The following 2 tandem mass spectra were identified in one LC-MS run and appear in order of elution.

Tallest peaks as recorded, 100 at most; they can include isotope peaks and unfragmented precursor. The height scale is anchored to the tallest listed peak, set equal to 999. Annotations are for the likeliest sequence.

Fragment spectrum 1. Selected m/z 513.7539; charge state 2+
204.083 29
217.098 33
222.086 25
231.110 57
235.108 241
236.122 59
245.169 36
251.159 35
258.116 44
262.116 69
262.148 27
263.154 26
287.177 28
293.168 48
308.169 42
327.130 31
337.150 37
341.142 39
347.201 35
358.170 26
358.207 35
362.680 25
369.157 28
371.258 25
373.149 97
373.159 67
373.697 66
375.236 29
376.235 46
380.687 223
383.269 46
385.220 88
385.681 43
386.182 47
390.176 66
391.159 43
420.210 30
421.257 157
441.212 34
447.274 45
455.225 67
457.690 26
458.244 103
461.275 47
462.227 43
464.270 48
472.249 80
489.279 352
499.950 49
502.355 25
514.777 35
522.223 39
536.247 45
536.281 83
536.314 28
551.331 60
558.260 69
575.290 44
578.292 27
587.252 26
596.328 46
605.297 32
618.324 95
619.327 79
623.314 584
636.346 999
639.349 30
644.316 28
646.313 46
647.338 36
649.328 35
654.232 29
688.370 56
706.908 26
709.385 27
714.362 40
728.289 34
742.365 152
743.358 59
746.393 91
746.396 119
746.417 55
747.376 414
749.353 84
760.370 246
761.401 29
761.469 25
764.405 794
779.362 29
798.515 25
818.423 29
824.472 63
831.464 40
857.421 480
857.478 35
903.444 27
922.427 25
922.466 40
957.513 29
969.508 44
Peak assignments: y2 +SR = 262.148, y3 +I = 375.236, y4 +N = 489.279, y5 +F = 636.346, y6 +Q = 764.405, b3 +DFQ = 391.159, y3-17 = 358.207, y4-17 = 472.249, y5-18 = 618.324, y6-18 = 746.393, y6-17 = 747.376, y6-18(2+) = 373.697, b3-18 = 373.149, a2 = 235.108, internal QFN = 390.176
Proposed peptide: DFQFNISR, high
Neutral mass: 1025.493 Da

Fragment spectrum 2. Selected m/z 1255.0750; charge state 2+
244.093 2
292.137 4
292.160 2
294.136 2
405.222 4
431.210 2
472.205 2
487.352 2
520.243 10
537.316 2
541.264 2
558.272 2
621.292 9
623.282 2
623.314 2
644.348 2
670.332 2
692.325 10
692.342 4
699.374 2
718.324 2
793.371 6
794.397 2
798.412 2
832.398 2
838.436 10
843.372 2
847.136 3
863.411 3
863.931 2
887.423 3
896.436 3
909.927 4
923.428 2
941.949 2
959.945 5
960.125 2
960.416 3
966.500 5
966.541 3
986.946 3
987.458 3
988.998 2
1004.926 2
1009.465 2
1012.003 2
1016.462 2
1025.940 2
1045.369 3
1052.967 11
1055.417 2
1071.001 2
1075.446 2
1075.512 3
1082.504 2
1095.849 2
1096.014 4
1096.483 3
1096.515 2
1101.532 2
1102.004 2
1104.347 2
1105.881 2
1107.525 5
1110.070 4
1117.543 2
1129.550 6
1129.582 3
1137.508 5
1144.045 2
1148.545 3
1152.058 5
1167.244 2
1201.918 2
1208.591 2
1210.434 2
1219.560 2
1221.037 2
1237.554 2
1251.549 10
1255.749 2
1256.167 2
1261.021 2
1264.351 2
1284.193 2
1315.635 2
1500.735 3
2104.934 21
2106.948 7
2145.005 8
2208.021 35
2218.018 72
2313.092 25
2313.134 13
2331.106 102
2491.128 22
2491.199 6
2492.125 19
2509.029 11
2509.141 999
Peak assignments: y4 = 520.243, y5 +T = 621.292, y6 +A = 692.325, y7 +T = 793.371, y11 = 1137.508, y13 +GG = 1251.549, y21 = 2208.021, b8 = 838.436, b9 +Q = 966.500, b10 +Y = 1129.550, b12 +EG = 1315.635, b21 = 2104.934, b21(2+) = 1052.967, b22 +I = 2218.018, b23 +I = 2331.106, b20-17(2+) = 986.946, b23-18 = 2313.092, parent = 2509.141, internal EGG = 244.093, internal PSRPV = 537.316
Proposed peptide: SVDPSRPVQYEGGGADTTATDIIC[+57.0215], fairly high
Neutral mass: 2508.135 Da

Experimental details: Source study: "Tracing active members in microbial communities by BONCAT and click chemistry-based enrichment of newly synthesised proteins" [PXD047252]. The study's record names Saccharomyces cerevisiae and Escherichia coli str. K-12 substr. W3110. The study develops a workflow to enrich newly synthesised proteins labelled by BONCAT (azidohomoalanine) using click chemistry and streptavidin affinity capture for metaproteomics. It was tested on a mixture of AHA-labelled E. coli shifted from glucose to lactose and unlabelled yeast. It was then applied to a laboratory biogas reactor community shifted from glucose to ethanol. Sample conditions: extract: newly synthesised protein eluate (amino acid-blocked streptavidin beads). Proteolysis was carried out with trypsin. The peptides were measured on Bruker Daltonics timsTOF series.